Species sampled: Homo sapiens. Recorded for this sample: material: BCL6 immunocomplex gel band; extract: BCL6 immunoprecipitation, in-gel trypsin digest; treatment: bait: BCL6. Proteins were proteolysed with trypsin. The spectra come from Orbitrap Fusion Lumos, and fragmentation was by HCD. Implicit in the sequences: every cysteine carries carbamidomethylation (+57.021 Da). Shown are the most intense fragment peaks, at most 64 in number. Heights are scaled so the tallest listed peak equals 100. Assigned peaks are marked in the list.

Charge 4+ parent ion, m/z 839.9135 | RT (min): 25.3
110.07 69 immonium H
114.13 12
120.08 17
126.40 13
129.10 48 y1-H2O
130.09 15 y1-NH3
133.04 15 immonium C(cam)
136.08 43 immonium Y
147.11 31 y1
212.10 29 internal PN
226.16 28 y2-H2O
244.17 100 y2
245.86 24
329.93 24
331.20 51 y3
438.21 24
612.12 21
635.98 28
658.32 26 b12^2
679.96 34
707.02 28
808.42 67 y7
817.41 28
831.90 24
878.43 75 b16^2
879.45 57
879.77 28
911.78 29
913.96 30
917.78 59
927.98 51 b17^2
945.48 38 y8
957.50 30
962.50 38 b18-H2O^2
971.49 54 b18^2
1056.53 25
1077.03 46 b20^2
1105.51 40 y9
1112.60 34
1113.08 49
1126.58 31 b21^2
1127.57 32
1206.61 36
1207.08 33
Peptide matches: {"DSARPVPGEYSRPTLEVSPNVCHSNIYSPK": 0.90}
Molecular formula: C145H226N42O48S | Calculated mass: 3355.6255 Da | Intensity explained: 55% | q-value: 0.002 | Measured neutral mass: 3355.625 Da | Specificity: one end was not made by the enzyme